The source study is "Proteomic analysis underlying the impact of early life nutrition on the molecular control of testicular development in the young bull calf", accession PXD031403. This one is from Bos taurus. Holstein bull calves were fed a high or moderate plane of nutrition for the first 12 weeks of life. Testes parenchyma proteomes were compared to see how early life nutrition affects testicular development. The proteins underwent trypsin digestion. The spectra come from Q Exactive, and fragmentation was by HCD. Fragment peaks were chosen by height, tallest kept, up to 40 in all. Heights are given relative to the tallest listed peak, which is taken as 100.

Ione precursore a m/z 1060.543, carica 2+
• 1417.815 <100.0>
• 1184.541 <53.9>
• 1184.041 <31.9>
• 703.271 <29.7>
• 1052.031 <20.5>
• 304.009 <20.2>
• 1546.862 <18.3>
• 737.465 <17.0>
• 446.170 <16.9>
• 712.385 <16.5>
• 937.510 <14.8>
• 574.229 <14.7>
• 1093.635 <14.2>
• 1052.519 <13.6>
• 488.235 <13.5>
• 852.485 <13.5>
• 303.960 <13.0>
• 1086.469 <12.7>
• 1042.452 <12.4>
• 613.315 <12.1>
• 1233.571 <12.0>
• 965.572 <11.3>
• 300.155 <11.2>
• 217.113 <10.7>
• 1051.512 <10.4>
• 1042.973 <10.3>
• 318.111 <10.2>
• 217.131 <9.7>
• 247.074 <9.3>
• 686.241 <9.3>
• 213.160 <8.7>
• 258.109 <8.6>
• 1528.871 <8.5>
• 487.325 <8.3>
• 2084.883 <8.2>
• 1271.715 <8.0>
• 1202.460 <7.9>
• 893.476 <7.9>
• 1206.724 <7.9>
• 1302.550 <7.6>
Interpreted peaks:
487.325,y4
737.465,y6 +HL
852.485,y7 +D
965.572,y8 +L
1093.635,y9 +Q
1206.724,y10 +I
1417.815,y12 +PN
1546.862,y13 +E
937.510,y16 2+ +AQQ
247.074,b2 +MD
318.111,b3 +A
446.170,b4 +Q
574.229,b5 +Q
703.271,b6 +E
893.476,y15-NH3 2+
686.241,b6-NH3
1052.031,precursor-NH3 2+
258.109,QE internal
Leading candidate: MDAQQEPNIQLDHLNLLK (prob. 0.99)
Explained intensity: 52%
Bonds covered: 11 of 17
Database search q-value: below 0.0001
Protein: Nucleobindin-1 (NUCB1, Q0P569)
Order taken from the database: M1-D2, P7-N8, H13-L14, N15-K18